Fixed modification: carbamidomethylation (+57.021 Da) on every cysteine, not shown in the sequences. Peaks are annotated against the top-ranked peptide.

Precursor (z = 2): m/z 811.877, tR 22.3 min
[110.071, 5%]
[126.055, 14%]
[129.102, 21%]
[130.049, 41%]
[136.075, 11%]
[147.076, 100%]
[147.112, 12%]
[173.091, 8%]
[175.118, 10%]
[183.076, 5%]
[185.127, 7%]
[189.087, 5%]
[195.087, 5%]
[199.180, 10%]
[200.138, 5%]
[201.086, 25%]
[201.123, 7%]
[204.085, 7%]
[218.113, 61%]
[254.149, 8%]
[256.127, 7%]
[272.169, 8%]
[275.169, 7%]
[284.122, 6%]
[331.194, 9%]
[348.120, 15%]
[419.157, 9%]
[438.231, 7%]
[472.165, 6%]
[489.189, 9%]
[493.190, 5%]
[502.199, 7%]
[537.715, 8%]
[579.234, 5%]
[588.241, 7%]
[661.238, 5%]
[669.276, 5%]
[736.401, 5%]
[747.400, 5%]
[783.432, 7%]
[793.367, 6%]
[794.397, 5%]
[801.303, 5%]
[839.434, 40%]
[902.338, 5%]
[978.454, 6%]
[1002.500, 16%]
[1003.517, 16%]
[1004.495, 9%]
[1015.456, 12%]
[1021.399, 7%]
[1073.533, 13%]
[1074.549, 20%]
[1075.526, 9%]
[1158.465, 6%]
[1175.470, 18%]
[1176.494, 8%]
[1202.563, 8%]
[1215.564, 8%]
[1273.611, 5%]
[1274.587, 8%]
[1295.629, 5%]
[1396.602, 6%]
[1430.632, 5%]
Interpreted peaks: {"y1-NH3": 130.05, "y1": 147.08, "b2": 189.09, "y2-NH3": 201.09, "y2": 218.11, "y3": 331.19, "b5-NH3": 472.17, "b5": 489.19, "b7": 661.24, "b9-H2O": 801.30, "b10-H2O": 902.34, "b11": 1021.40, "b13-H2O": 1175.47}
Call: TSDNAGDGTTTATVLAQ
Confidence: high
Modified residues: none; Cleavages seen: 7 of 16; Observed mass: 1621.739 Da; Termini: one end was not made by the enzyme; Residues the ladder does not order: T1-S2, D3-A5, G6-D7, G8-T11, A12-V14

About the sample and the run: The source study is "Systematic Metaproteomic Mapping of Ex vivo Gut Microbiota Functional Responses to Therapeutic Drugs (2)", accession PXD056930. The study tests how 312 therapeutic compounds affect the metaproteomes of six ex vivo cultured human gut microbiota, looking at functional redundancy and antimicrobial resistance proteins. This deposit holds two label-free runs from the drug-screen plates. Digestion was done with trypsin. Fragment spectra were generated by HCD and measured on Orbitrap Exploris 480.